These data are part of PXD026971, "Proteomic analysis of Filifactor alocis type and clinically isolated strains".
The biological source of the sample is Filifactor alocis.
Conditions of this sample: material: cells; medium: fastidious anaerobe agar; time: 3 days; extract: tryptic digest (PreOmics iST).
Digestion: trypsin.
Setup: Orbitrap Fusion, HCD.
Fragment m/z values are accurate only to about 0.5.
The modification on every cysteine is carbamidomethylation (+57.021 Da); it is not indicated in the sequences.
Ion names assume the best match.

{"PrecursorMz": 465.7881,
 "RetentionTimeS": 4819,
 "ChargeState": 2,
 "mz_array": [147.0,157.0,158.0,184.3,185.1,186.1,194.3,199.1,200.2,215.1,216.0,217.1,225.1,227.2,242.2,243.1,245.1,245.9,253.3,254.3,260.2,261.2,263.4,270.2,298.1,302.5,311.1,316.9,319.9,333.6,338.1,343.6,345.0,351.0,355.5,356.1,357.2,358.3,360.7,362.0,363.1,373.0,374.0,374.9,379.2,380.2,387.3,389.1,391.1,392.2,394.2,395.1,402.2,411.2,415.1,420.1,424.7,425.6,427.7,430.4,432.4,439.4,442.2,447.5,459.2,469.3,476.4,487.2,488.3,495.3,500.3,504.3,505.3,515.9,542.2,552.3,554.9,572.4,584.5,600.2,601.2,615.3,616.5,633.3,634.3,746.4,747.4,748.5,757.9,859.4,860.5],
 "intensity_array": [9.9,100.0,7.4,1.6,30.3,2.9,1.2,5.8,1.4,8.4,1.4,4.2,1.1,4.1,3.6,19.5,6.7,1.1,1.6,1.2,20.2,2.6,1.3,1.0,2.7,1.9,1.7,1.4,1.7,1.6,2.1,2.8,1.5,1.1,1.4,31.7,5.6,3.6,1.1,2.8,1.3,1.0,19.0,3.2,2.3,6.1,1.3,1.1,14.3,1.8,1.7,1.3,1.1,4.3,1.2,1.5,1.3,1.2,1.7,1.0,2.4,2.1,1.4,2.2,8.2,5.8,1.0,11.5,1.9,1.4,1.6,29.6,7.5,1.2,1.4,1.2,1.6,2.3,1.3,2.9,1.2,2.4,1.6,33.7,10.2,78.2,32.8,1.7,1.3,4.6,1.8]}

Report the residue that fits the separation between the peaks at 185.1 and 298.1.
The interval measures 113.0 and matches leucine or isoleucine (L/I), residue mass 113.1.

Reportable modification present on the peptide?
The answer is no.

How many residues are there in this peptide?
8 residues long.

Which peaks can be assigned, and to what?
147.0: y1 +K, 260.2: y2 +L, 391.1: y3 +M, 504.3: y4 +L, 633.3: y5 +E, 746.4: y6 +L, 859.4: y7 +L, 185.1: b2 +AL, 298.1: b3 +L, 242.2: y2-H2O, 243.1: y2-NH3, 487.2: y4-NH3, 615.3: y5-H2O, 157.0: a2, 374.0: y3-NH3 or y6^2, 392.2: y3 M+1, 488.3: y4-NH3 M+1, 505.3: y4 M+1, 634.3: y5 M+1, 747.4: y6 M+1, 860.5: y7 M+1

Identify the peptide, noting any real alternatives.
ALLELMLK
Match probability: 99%

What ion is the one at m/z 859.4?
m/z 859.4 is y7: the last 7 residues (LLELMLK), charge 1+.

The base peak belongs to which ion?
m/z 157.0: a2, the first 2 residues (AL), charge 1+, minus CO.

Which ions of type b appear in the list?
b2 and b3.